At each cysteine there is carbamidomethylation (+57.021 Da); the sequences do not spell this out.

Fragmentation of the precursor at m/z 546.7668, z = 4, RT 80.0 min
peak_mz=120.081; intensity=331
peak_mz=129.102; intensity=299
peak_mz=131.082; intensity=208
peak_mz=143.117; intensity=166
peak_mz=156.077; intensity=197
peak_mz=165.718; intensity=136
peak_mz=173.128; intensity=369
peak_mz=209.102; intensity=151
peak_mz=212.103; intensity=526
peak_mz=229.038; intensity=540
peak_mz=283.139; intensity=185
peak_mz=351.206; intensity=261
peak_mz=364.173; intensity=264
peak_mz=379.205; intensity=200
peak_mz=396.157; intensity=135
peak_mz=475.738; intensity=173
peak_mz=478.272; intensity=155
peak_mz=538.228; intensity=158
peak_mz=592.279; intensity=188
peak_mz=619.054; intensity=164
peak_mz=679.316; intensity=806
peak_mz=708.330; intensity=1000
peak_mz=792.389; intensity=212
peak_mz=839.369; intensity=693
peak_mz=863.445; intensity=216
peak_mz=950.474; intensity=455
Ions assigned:
156.077,y_1 +H
364.173,y_3 +HA
592.279,y_5 +DL
679.316,y_6 +S
792.389,y_7 +L
863.445,y_8 +A
950.474,y_9 +S
475.738,y_9++
379.205,b_4
478.272,b_5 +V
708.330,b_7 +DD
839.369,b_8 +M
209.102,y_2-H2O
143.117,a_2
212.103,int(PN)
283.139,int(PNA)
Candidate: AVAHVDDMPNALSALSDLHAH, near certain
Modifications: none; Formula: C93H146N28O31S; Monoisotopic mass: 2183.0430 Da; Mass error: -2.2 ppm; Bonds covered: 11 of 20; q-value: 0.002; Taxon: Homo sapiens; Precursor neutral mass: 2183.038 Da; Order not fixed by the main ion series: A1-H4, P9-L12, D17-L18, H19-A20

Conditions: The sample under study is from Homo sapiens. Sample details: material: frontal cortex; clinical group: Alzheimer's disease. Digestion protease: Lys-N. The peptide ions were fragmented by HCD; the mass spectrometer was Orbitrap Eclipse.